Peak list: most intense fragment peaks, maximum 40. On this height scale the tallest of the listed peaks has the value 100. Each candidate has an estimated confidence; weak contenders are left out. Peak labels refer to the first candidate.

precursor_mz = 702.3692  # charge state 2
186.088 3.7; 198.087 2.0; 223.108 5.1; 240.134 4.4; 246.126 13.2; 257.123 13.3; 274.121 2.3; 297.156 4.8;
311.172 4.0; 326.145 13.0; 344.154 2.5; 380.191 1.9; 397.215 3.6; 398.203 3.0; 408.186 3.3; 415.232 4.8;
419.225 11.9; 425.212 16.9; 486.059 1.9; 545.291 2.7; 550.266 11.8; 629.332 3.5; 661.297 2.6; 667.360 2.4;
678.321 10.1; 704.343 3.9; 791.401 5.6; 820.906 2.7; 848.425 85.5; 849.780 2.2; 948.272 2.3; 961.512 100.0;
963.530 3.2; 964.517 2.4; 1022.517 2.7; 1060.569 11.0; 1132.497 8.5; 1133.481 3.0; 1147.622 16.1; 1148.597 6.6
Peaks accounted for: [(419.225, "y4"), (550.266, "y5"), (678.321, "y6"), (791.401, "y7"), (848.425, "y8"), (961.512, "y9"), (1060.569, "y10"), (1147.622, "y11"), (257.123, "b3"), (344.154, "b4"), (661.297, "y6-NH3"), (629.332, "y12-H2O++"), (326.145, "b4-H2O"), (425.212, "b5-H2O"), (186.088, "internal GQ")]
Best match: AGQSVIGLQMGTNK, 0.99
PTMs: none | Formula: C58H102N18O20S | Calculated mass: 1402.7238 Da | Bond coverage: 8 of 13 | Species: Homo sapiens | Precursor neutral mass: 1402.724 Da

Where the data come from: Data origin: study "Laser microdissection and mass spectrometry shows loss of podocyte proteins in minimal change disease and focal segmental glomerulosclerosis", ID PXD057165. The analysed material came from Homo sapiens. Enzymatic digestion was performed using trypsin. MS/MS acquired on Q Exactive.